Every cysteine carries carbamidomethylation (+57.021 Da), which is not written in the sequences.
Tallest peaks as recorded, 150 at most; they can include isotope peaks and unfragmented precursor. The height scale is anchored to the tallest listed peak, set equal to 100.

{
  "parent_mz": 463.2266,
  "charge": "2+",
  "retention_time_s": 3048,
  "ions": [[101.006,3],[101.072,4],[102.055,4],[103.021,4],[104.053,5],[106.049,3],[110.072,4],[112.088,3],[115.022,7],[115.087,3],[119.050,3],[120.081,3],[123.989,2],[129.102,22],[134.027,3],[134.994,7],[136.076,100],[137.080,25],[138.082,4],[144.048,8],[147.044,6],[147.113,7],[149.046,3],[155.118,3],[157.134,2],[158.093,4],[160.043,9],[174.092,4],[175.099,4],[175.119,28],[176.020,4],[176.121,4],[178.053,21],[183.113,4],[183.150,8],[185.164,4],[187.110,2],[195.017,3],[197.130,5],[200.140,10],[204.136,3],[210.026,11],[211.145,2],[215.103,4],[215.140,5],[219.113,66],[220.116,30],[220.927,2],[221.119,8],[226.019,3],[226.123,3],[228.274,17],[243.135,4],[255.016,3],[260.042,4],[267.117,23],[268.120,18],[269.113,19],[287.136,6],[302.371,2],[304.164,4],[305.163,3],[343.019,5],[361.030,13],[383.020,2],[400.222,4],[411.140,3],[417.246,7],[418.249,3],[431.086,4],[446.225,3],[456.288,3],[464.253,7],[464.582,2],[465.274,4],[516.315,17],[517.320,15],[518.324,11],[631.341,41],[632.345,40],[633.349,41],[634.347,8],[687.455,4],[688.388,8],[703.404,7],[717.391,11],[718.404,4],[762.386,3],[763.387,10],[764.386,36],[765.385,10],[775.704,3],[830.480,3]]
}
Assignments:
102.06  imm(E)
104.05  imm(M)
112.09  imm(R-NH3)
136.08  imm(Y)
137.08  imm(Y) 13C
138.08  imm(Y) 13C2
158.09  y1-NH3
175.12  y1
176.12  y1 13C
267.12  a2
287.14  y2-NH3
304.16  y2
400.22  y3-NH3
417.25  y3
418.25  y3 13C
516.32  y4
631.34  y5
762.39  y6
Best candidate: YMDVIER, 99%
PTMs: none | Theoretical neutral mass: 924.4375 Da | Error: +1.2 ppm | Intensity explained: 31% | Bonds covered: 6 of 6 | Neutral mass: 924.439 Da

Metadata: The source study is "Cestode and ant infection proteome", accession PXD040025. organism=Temnothorax nylanderi. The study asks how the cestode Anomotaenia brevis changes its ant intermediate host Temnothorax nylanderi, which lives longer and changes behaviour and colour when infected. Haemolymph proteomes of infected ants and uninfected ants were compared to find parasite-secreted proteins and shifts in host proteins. Protein digestion was performed with trypsin. Instrument: Q Exactive HF, HCD.